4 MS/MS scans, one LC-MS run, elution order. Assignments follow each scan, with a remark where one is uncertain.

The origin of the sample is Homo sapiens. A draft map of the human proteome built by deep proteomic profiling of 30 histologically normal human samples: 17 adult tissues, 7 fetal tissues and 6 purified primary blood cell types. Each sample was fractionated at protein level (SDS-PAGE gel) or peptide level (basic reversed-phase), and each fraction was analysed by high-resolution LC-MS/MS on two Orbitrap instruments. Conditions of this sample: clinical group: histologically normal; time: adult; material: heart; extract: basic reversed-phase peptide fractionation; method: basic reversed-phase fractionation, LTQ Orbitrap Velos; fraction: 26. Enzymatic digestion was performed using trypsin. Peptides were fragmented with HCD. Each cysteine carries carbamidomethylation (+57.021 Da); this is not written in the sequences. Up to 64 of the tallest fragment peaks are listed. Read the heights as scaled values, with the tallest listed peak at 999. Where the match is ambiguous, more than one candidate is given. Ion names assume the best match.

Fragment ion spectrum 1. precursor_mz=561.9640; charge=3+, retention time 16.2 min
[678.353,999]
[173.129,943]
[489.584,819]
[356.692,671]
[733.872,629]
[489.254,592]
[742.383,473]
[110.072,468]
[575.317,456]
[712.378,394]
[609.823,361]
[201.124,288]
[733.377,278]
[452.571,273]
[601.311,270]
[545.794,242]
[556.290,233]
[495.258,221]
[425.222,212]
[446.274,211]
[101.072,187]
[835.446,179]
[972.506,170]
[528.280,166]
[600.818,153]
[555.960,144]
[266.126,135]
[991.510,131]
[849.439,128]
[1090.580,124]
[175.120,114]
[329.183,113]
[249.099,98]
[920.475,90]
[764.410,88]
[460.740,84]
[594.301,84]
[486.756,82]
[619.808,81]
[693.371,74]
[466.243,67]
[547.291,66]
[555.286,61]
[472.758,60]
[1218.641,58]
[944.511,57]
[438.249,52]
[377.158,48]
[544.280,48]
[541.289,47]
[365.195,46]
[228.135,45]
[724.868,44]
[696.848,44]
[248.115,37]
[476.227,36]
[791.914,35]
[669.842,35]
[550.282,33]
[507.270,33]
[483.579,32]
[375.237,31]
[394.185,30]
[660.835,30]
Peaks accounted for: 175.12: y1 +R, 375.24: y3 +TV, 446.27: y4 +A, 575.32: y5 +E, 712.38: y6 +H, 356.69: y6++, 849.44: y7 +H, 425.22: y7++, 920.48: y8 +A, 460.74: y8++, 991.51: y9 +A, 1090.58: y10 +V, 545.79: y10++, 1218.64: y11 +Q, 609.82: y11++, 678.35: y12++ +H, 452.57: y12+++, 742.38: y13++ +Q, 495.26: y13+++, 791.91: y14++ +V, 528.28: y14+++, 201.12: b2 +TV, 329.18: b3 +Q, 466.24: b4 +H, 594.30: b5 +Q, 693.37: b6 +V, 764.41: b7 +A, 835.45: b8 +A, 972.51: b9 +H, 486.76: b9++, 555.29: b10++ +H, 619.81: b11++ +E, 600.82: y11-H2O++, 601.31: y11-NH3++, 669.84: y12-NH3++, 733.38: y13-H2O++, 733.87: y13-NH3++, 696.85: b13-H2O++, 173.13: a2, 438.25: a4, 944.51: a9, 555.96: precursor-H2O+++, 556.29: precursor-NH3+++, 228.14: internal VQ, 266.13: internal QH, 365.20: internal VQH, 394.19: internal QHQ, 101.07: immonium Q, 110.07: immonium H
Sequence: TVQHQVAAHHEATVR
Estimated confidence: 99%
Chemical formula: C71H114N26O22 | From protein: Xin actin-binding repeat-containing protein 2 (XIRP2, A4UGR9) | Location: 2904-2918 | Observed mass: 1682.870 Da

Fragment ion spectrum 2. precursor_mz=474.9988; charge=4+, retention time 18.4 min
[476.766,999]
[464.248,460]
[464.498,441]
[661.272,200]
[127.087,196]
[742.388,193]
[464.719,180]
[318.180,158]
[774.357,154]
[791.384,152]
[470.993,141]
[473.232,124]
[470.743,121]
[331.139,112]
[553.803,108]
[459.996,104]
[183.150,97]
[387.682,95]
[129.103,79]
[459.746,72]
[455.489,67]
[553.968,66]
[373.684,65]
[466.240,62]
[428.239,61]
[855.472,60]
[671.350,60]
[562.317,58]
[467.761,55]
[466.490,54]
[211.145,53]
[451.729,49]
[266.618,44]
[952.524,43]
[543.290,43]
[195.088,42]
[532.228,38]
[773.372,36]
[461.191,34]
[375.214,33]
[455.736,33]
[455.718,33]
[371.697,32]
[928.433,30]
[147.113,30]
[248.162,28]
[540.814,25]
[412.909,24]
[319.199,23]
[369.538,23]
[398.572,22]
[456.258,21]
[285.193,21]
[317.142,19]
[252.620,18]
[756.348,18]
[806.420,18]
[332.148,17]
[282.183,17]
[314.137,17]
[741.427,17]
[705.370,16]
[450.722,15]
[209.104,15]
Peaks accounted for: 147.11: y1 +K, 248.16: y2 +T, 319.20: y3 +A, 456.26: y4 +H, 543.29: y5 +S, 671.35: y6 +Q, 742.39: y7 +A, 371.70: y7++, 855.47: y8 +L, 428.24: y8++, 952.52: y9 +P, 476.77: y9++, 318.18: y9+++, 562.32: y10++ +K(+43.01), 375.21: y10+++, 412.91: y11+++ +I, 195.09: b2 +GH, 332.15: b3 +H, 461.19: b4 +E, 532.23: b5 +A, 266.62: b5++, 661.27: b6 +E, 331.14: b6++, 774.36: b7 +I, 387.68: b7++, 473.23: b8++ +K(+43.01), 129.10: y1-H2O, 467.76: y9-H2O++, 553.80: y10-NH3++, 314.14: b3-H2O, 756.35: b7-H2O, 928.43: b8-NH3, 464.72: b8-NH3++, 470.74: precursor-NH3++++, 183.15: internal PL-CO, 209.10: internal HA, 211.15: internal PL, 282.18: internal PLA, 285.19: internal IK(+43.01), 470.99: precursor-NH3++++ isotope
Sequence: GHHEAEIK(+43.01)PLAQSHATK
Estimated confidence: 99%
Chemical formula: C81H129N27O26 | From protein: Myoglobin (MB, P02144) | Location: 81-97 | Observed mass: 1895.966 Da

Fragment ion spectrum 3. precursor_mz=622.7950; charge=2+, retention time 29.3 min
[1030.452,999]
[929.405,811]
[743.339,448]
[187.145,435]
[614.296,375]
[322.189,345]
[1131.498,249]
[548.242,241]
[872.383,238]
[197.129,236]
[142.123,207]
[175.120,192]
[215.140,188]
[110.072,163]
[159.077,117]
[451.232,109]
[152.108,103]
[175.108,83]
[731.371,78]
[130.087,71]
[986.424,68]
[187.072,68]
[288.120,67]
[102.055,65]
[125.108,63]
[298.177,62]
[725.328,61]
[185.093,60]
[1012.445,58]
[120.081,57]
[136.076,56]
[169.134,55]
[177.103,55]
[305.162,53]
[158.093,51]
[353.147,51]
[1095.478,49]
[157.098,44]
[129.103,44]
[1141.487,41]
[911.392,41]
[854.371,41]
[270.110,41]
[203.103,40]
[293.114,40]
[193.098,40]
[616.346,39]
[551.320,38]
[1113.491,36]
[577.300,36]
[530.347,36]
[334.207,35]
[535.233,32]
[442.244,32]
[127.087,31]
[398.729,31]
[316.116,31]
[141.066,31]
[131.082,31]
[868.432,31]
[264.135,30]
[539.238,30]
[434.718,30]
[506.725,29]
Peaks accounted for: 175.12: y1 +R, 322.19: y2 +F, 451.23: y3 +Q(+0.98), 614.30: y4 +Y, 743.34: y5 +E, 872.38: y6 +E, 929.41: y7 +G, 1030.45: y8 +T, 1131.50: y9 +T, 215.14: b2 +LT, 158.09: y1-NH3, 305.16: y2-NH3, 725.33: y5-H2O, 854.37: y6-H2O, 911.39: y7-H2O, 1012.45: y8-H2O, 506.73: y8-H2O++, 1113.49: y9-H2O, 197.13: b2-H2O, 298.18: b3-H2O, 187.15: a2, 131.08: internal TG-CO, 141.07: internal TG-H2O, 159.08: internal TG, 175.11: internal TT-CO, 185.09: internal TT-H2O, 187.07: internal GE, 203.10: internal TT, 270.11: internal TGE-H2O, 288.12: internal TGE, 293.11: internal EY, 316.12: internal GEE, 102.06: immonium E, 120.08: immonium F, 136.08: immonium Y
Sequence: LTTGEEYQ(+0.98)FR
Estimated confidence: 99%
Chemical formula: C55H81N13O20 | From protein: Titin (TTN, Q8WZ42) | Location: 27561-27570 | Observed mass: 1243.575 Da

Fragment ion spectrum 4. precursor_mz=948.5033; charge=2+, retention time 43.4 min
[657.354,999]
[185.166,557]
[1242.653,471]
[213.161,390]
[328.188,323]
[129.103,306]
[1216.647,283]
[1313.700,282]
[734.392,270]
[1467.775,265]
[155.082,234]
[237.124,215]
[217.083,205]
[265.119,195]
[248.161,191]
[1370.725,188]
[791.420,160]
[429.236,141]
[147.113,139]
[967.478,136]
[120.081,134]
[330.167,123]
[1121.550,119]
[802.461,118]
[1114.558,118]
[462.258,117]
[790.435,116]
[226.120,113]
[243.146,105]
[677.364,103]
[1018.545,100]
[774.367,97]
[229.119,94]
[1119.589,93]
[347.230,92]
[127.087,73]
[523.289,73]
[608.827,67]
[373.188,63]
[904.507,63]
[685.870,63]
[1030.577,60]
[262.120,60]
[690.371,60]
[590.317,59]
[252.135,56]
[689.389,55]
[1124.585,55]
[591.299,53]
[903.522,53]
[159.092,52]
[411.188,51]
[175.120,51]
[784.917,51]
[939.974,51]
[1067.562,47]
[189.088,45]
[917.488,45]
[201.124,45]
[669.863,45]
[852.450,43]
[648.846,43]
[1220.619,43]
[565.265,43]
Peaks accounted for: 147.11: y1 +K, 248.16: y2 +T, 347.23: y3 +V, 462.26: y4 +D, 591.30: y5 +Q(+0.98), 690.37: y6 +V, 791.42: y7 +T, 904.51: y8 +I, 1018.55: y9 +N, 1119.59: y10 +T, 1216.65: y11 +P, 608.83: y11++, 1313.70: y12 +P, 657.35: y12++, 1370.73: y13 +G, 685.87: y13++, 1467.78: y14 +P, 734.39: y14++, 784.92: y15++ +T, 213.16: b2 +VL, 328.19: b3 +D, 429.24: b4 +T, 129.10: y1-H2O, 648.85: y12-NH3++, 185.17: a2, 127.09: internal PG-CO, 155.08: internal PG, 189.09: internal DT-CO, 201.12: internal TV, 217.08: internal DT, 229.12: internal LD, 252.14: internal PGP, 330.17: internal LDT, 523.29: internal PPTNI
Sequence: VLDTPGPPTNITVQ(+0.98)DVTK
Estimated confidence: 65%
Also possible: VLDTPGPPTN(+0.98)ITVQDVTK (prob. 35%)
The site of the modification is ambiguous.
From protein: Titin (TTN, Q8WZ42) | Location: 27201-27218 | Observed mass: 1894.992 Da